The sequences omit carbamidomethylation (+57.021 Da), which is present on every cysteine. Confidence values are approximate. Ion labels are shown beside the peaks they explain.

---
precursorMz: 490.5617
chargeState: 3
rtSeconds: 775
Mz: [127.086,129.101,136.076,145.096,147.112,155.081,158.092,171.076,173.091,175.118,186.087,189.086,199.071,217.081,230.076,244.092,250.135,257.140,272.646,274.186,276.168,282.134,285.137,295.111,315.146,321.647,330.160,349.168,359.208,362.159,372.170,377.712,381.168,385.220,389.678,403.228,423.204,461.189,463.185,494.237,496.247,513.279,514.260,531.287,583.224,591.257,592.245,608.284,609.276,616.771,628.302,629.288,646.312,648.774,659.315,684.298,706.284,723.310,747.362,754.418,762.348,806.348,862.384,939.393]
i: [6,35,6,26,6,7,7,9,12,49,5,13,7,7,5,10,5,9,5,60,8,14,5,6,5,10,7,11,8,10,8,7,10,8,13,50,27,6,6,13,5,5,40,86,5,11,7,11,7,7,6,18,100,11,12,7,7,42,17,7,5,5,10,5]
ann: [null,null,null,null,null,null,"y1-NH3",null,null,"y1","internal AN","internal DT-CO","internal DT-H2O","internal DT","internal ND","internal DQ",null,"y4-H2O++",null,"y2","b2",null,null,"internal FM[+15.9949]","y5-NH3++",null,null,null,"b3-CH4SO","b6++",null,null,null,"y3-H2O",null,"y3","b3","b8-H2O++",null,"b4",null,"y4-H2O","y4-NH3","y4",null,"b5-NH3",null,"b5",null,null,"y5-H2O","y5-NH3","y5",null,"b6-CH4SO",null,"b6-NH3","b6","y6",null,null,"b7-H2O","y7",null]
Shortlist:
1. KFM[+15.9949]ANDTDQEVR	99%
Modified residues: oxidation on M3 | Share of listed intensity explained: 71% | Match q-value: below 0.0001 | Protein match: Cullin-associated NEDD8-dissociated protein 1 (cand-1, G5ED41) | Protein positions: 602-613 | Measured neutral mass: 1468.663 Da

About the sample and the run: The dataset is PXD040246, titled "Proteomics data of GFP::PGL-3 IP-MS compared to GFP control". Sample organism: Caenorhabditis elegans. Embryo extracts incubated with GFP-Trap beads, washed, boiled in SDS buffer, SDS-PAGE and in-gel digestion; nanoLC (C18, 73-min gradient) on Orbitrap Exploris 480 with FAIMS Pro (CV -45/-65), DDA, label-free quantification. Recorded for this sample: material: embryos; treatment: heat stress (26 °C); extract: GFP-Trap immunoprecipitation. For digestion, trypsin was used. Instrument and fragmentation method: Orbitrap Exploris 480, HCD.